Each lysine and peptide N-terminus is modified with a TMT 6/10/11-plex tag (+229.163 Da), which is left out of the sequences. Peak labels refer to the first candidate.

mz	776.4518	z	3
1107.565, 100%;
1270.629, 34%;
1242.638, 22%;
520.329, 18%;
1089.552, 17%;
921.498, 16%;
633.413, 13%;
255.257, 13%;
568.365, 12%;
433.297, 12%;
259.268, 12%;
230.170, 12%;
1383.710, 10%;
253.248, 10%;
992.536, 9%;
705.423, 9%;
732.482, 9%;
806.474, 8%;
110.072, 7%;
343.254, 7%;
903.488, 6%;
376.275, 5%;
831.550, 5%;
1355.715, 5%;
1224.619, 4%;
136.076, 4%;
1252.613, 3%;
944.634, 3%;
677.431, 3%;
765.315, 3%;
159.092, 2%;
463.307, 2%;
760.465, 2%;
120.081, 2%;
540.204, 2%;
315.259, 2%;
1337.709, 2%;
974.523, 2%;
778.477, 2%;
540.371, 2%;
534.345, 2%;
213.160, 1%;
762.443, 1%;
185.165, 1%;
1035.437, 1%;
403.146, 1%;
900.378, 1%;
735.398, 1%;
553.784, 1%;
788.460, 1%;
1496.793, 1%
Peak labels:
  110.072 Imm-H
  136.076 Imm-Y
  185.165 internal LV-CO
  213.160 internal LV
  230.170 cleaved tag
  315.259 a1
  343.254 b1
  376.275 y1
  403.146 internal TDAD
  433.297 y2
  520.329 y3
  540.371 a3
  568.365 b3
  633.413 y4
  677.431 a4
  705.423 b4
  732.482 y5
  778.477 a5
  788.460 b5-H2O
  806.474 b5
  831.550 y6
  903.488 b6-H2O
  921.498 b6
  944.634 y7
  974.523 b7-H2O
  992.536 b7
  1089.552 b8-H2O
  1107.565 b8
  1242.638 a9
  1252.613 b9-H2O
  1270.629 b9
  1355.715 a10
  1383.710 b10
  1496.793 b11
Candidate: LPQHTDADYILVVLSGK, 0.99
PTMs: only the fixed ones
Chemical formula: C101[13C]8H177N23[15N]2O30
Calculated mass: 2326.3302 Da
Mass error: +1.4 ppm
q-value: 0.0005
Observed mass: 2326.334 Da
Stretches of unproven order: P2-Q3

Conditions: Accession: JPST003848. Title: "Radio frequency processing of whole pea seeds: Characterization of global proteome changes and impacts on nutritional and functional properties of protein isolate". Organism of origin: Lathyrus oleraceus subsp. oleraceus. Digest: trypsin. Which instrument? Q Exactive.